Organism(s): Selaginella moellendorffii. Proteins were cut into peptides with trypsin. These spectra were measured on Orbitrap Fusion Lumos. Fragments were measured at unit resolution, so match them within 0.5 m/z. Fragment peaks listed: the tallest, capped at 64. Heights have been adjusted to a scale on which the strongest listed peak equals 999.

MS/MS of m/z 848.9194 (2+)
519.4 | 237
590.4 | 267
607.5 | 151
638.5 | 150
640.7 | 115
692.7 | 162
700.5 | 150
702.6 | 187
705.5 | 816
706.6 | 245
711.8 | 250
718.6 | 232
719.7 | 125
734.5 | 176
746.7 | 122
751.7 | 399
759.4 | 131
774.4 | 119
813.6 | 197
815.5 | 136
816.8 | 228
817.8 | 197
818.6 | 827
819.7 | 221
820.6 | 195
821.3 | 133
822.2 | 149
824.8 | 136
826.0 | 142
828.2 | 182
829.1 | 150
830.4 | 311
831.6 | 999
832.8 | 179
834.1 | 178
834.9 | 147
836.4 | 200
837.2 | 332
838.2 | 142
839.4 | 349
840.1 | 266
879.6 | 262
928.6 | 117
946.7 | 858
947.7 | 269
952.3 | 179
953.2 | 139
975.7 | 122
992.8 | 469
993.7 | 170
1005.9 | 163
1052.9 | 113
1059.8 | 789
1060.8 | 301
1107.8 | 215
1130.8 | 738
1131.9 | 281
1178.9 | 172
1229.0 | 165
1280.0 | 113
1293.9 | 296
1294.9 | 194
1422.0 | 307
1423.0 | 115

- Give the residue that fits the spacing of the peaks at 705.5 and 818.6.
  It works out to 113.1, which fits leucine or isoleucine (L/I) (residue mass 113.1).

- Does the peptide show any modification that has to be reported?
  No, none.

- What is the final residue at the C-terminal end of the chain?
  Arginine (R).

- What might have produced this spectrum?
  FQQYALQLDATNER [0.99]

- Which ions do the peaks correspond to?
  y4 519.4, y5 590.4, b5 638.5, y6 705.5, y6 isotope 706.6, y12++ 711.8, b6-NH3 734.5, b6 751.7, y7 818.6, y7 isotope 819.7, parent-H2O++ 840.1, b7 879.6, y8 946.7, y8 isotope 947.7, b8-NH3 975.7, b8 992.8, b8 isotope 993.7, y9 1059.8, y9 isotope 1060.8, b9 1107.8, y10 1130.8, y10 isotope 1131.9, b10 1178.9, b11 1280.0, y11 1293.9, y11 isotope 1294.9, y12 1422.0, y12 isotope 1423.0